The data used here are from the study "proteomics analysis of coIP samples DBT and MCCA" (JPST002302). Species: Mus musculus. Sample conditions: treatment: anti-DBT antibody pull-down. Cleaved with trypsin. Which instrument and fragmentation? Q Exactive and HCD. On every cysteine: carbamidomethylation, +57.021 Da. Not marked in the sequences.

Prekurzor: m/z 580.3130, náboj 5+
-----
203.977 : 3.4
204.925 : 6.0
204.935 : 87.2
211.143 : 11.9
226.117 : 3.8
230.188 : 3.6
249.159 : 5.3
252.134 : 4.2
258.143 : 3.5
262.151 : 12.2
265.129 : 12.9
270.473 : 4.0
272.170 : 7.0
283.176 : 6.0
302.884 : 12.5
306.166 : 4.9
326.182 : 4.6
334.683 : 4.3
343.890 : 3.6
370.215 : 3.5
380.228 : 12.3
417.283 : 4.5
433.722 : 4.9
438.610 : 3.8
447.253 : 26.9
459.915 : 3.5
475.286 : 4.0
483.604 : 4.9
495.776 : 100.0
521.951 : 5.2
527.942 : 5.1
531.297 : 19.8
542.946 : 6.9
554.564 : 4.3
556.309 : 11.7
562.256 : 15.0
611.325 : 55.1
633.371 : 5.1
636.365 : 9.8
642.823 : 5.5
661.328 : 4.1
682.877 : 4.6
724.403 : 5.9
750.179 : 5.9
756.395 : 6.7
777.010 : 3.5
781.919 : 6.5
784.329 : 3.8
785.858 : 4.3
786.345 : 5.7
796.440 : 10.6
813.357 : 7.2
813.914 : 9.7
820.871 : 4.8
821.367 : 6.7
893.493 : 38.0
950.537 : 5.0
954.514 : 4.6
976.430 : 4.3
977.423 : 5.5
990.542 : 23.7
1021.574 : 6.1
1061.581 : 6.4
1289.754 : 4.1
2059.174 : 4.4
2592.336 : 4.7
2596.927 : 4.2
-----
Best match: GTGKPSRPSKPTVAM[+15.9949]DPIAPPGKPQNPR
Confidence: fairly high, 90%
Could also be: none
Mods: oxidation on M15
Theoretical neutral mass: 2896.5341 Da
Explained intensity: 53%
Bond coverage: 10 of 27
From protein: Titin (Ttn, A2ASS6)
Position in protein: 31802-31829
Organism: Mus musculus
Precursor neutral mass: 2896.529 Da
Order taken from the database: G1-A14, P17-I18, P24-N26, P27-R28
Annotation: internal PI 211.14 | internal PQ 226.12 | internal PPG 252.13 | y2 272.17 | internal GKP 283.18 | y5^2+ 306.17 | b4-H2O 326.18 | y6^2+ 370.22 | internal PPGK 380.23 | y8^2+ 447.25 | y9^2+ 495.78 | y10^2+ 531.30 | b16^3+ 542.95 | y5 611.33 | y12^2+ 636.37 | b14^2+ 682.88 | b15^2+ 756.40 | y7 796.44 | b16^2+ 813.91 | y8 893.49 | b19^2+ 954.51 | y9 990.54 | y10 1061.58